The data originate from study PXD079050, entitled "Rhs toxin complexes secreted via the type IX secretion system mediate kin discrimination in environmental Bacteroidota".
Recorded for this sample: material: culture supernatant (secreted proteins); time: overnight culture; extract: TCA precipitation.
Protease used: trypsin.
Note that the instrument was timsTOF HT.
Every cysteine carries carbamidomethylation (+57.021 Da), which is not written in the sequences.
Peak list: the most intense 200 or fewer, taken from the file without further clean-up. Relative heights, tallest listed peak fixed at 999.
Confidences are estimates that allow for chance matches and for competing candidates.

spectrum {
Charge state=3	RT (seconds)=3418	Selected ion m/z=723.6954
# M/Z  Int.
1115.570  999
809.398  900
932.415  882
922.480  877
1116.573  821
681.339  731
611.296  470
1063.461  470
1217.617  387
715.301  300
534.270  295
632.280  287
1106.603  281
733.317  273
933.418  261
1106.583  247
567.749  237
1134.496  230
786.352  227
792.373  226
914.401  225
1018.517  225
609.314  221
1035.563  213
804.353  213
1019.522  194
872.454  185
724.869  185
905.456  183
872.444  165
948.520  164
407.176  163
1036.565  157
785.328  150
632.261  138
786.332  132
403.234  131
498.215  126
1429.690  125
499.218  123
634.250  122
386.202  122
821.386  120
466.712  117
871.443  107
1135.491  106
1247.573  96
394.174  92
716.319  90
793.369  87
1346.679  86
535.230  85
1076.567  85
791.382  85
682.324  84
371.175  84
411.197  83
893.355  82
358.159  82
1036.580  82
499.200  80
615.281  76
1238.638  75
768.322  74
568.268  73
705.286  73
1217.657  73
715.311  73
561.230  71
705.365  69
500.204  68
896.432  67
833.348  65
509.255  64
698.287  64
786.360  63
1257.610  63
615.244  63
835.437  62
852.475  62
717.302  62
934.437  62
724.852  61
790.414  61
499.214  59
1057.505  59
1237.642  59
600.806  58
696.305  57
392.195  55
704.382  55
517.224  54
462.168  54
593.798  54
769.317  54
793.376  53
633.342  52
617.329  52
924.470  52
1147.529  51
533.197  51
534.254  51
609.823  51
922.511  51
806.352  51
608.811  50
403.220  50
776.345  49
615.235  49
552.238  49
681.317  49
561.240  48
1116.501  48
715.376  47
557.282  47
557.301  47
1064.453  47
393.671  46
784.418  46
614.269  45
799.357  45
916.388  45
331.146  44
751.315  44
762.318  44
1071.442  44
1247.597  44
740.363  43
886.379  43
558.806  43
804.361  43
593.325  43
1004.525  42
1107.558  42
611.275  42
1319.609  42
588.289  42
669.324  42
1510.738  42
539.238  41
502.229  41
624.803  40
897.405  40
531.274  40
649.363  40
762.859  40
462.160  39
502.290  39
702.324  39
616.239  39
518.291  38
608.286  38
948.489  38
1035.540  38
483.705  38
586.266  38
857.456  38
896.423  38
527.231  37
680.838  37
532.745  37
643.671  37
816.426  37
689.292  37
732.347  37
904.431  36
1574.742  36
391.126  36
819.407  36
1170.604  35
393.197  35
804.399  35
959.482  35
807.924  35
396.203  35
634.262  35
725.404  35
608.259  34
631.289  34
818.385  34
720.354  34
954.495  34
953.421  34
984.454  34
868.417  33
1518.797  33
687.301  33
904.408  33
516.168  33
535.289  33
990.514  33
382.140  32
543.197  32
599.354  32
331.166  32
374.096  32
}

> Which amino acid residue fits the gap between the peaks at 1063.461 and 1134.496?
The interval measures 71.035 and matches alanine (A), residue mass 71.037.

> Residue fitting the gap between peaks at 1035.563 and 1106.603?
The difference is 71.040, which corresponds to alanine (A), residue mass 71.037.

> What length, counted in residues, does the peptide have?
20 residues long.

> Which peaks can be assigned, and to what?
y7 at 809.398, b9 at 932.415, y8 at 922.480, y6 at 681.339, b10 at 1063.461, y5 at 534.270, y10 at 1106.603, b7 at 733.317, b9 M+1 at 933.418, b11 at 1134.496, b8-H2O at 786.352, y7-NH3 at 792.373, b9-H2O at 914.401, y9 at 1035.563, b8 at 804.353, y8-NH3 at 905.456, internal QFM at 407.176, y9 M+1 at 1036.565, y4 at 403.234, y4-NH3 at 386.202, b11 M+1 at 1135.491, b12 at 1247.573, internal QFMQ at 535.230, y11 M+1 at 1238.638, b6-CH4SO at 568.268, b7-H2O at 715.311, b5 at 561.230, b6-NH3 at 615.244, y11 at 1237.642, internal AM[+15.9949]QD at 462.168, y7-NH3 M+1 at 793.376, internal AQM at 331.146, b7-CH4SO at 669.324, y9^2 at 518.291, internal M[+15.9949]QD at 391.126, b9-CH4SO at 868.417

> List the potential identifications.
  VAM[+15.9949]QDATAQMALLQFMQAGK [firm]

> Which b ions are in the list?
b5, b7, b8, b9, b10, b11 and b12.

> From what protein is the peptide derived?
Aconitate hydratase A (D1632_00970, A0A3M7LEP3), residues 64 to 83 (other genes whose proteins hold it: 1).

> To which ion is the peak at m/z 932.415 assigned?
m/z 932.415 is identified as b9, representing the first 9 residues (VAMQDATAQ), charge 1+.

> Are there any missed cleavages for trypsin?
None.